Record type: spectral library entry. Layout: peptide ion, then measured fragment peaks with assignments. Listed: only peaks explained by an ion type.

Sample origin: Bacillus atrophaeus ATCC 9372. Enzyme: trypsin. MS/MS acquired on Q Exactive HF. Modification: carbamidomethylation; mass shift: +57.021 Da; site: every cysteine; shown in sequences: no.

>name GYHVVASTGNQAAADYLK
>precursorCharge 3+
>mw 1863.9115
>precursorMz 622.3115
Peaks
- 129.10|3178 = y_1-H2O
- 130.09|915 = y_1-NH3
- 136.08|2213 = immonium Y
- 143.08|609 = int(AA)
- 147.11|2131 = y_1
- 172.07|648 = int(GN)
- 237.14|657 = int(HV)
- 258.11|1155 = int(AAD)
- 260.20|1805 = y_2
- 273.12|771 = int(TGN)
- 340.14|972 = b_3-H2O
- 350.13|1230 = int(ADY)
- 358.15|3979 = b_3
- 421.17|1267 = int(AADY)
- 423.26|1744 = y_3
- 431.23|701 = y_8-H2O²⁺
- 457.22|3264 = b_4
- 538.28|1350 = y_4
- 549.25|824 = b_11-NH3²⁺
- 556.29|2269 = b_5
- 557.77|774 = b_11²⁺
- 609.32|4067 = y_5
- 627.32|3369 = b_6
- 680.36|9999 = y_6
- 696.35|1407 = b_7-H2O
- 714.36|1523 = b_7
- 751.40|6337 = y_7
- 797.39|845 = b_8-H2O
- 815.41|571 = b_8
- 854.42|696 = b_9-H2O
- 862.43|1153 = y_8-NH3
- 872.43|1169 = b_9
- 879.45|737 = y_8
Confidence in the match: 99%

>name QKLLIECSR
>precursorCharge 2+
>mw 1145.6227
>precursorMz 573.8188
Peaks
- 84.08|4326 = immonium K-NH3
- 86.10|3734 = immonium L/I
- 101.07|787 = a_1
- 175.12|1430 = y_1
- 239.15|6031 = b_2-H2O
- 240.13|4059 = b_2-NH3
- 353.22|3129 = b_3-NH3
- 370.24|1623 = b_3
- 422.18|1639 = y_3
- 466.30|1865 = b_4-NH3
- 551.22|5767 = y_4
- 564.81|9765 = parent-H2O²⁺
- 664.31|6772 = y_5
- 777.39|8900 = y_6
- 890.47|9999 = y_7
Confidence in the match: 99%

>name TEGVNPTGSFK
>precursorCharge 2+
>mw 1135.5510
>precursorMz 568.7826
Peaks
- 84.04|640 = immonium E-H2O
- 84.08|2702 = immonium K-NH3
- 102.05|677 = immonium E
- 120.08|1133 = immonium F
- 129.10|3867 = y_1-H2O
- 130.09|1018 = y_1-NH3
- 147.11|1081 = y_1
- 157.10|462 = int(GV)
- 159.08|460 = int(TG)
- 187.07|957 = int(EG)
- 203.10|9999 = a_2
- 231.10|7480 = b_2
- 270.11|608 = b_3-H2O
- 271.14|547 = int(GVN)
- 288.12|4624 = b_3
- 294.18|795 = y_2
- 359.19|2066 = a_4
- 369.18|456 = b_4-H2O
- 381.21|435 = y_3
- 387.18|704 = b_4
- 438.23|1095 = y_4
- 539.28|924 = y_5
- 559.77|481 = parent-H2O²⁺
- 618.32|439 = y_6-H2O
- 636.33|7968 = y_6
- 732.36|555 = y_7-H2O
- 733.36|699 = y_7-NH3
- 750.38|6035 = y_7
- 849.44|1350 = y_8
- 906.47|8769 = y_9
Confidence in the match: 99%